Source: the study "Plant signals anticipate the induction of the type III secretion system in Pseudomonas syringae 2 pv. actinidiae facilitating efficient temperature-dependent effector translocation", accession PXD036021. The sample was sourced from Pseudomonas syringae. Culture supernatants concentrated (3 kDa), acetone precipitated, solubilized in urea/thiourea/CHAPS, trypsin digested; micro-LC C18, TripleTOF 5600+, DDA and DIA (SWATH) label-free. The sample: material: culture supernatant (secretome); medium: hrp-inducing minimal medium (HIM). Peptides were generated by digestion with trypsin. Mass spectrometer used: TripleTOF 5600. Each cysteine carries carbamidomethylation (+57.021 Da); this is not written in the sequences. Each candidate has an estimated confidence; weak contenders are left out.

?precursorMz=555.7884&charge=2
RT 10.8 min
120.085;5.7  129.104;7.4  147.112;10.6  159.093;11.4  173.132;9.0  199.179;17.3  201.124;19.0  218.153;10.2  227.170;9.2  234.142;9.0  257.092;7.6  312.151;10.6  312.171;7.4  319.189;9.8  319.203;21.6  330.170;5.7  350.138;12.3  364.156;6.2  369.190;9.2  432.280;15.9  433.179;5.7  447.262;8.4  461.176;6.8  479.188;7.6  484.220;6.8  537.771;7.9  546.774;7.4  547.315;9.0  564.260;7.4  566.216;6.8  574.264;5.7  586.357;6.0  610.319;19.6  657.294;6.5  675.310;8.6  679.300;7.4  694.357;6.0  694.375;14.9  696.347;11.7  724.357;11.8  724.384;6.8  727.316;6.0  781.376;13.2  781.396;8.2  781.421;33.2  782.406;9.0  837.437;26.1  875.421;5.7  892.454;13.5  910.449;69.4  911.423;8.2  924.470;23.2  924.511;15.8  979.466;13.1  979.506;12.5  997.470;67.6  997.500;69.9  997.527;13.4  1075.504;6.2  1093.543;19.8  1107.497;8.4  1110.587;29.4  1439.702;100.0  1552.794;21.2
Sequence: ISESFDITAK (confident)
Formula: C49H79N11O18
Monoisotopic mass: 1109.5605 Da
Error: +1.6 ppm
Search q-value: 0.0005
Source protein: Outer-membrane lipoprotein carrier protein (lolA, Q9Z3U0)
Measured neutral mass: 1109.562 Da
Fragment ions: 129.10 [y1-H2O] | 147.11 [y1] | 173.13 [a2] | 201.12 [b2] | 218.15 [y2] | 312.15 [b3-H2O] | 319.20 [y3] | 330.17 [b3] | 350.14 [internal SFD] | 432.28 [y4] | 546.77 [prec-H2O^2+] | 547.32 [y5] | 564.26 [b5] | 679.30 [b6] | 694.38 [y6] | 781.42 [y7] | 875.42 [b8-H2O] | 892.45 [y8-H2O] | 910.45 [y8] | 979.47 [y9-H2O] | 997.47 [y9]